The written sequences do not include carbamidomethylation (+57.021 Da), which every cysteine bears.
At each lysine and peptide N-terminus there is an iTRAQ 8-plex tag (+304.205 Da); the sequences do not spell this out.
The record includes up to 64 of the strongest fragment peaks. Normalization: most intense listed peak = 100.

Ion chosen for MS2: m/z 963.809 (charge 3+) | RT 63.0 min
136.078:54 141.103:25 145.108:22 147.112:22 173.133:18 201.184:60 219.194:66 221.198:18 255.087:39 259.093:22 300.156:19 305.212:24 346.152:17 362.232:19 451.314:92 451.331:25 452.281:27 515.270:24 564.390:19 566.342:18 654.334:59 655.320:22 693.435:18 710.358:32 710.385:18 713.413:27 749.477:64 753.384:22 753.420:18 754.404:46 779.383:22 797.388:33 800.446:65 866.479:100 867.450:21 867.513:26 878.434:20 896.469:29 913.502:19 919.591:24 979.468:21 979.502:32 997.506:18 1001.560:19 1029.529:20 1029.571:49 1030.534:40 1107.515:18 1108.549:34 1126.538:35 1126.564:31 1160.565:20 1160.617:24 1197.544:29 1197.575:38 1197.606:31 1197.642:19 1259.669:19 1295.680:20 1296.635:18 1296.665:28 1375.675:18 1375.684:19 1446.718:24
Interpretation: FEESVTEAVESFTESISFDK [99%]
Modifications: only the fixed ones | Formula: C115[13C]14H197N27[15N]2O45 | Share of listed intensity explained: 30% | Bonds covered: 12 of 19 | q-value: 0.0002 | Neutral mass: 2888.405 Da
Ion assignments:
  300.156 int(EAV)
  305.212 tag ion
  451.314 y1
  452.281 b1
  566.342 y2
  710.358 b3
  713.413 y3
  779.383 b4-H2O
  797.388 b4
  800.446 y4
  896.469 b5
  979.502 b6-H2O
  997.506 b6
  1108.549 b7-H2O
  1126.564 b7
  1197.606 b8
  1296.665 b9
  1446.718 y10-H2O

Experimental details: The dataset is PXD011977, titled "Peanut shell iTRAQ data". Material from Arachis hypogaea was analysed. Experimental condition: run type: fraction series; material: shell; extract: high-pH reversed-phase peptide fraction; itraq channels: mixed treatment conditions. The digest was prepared with trypsin. These spectra were measured on TripleTOF 5600.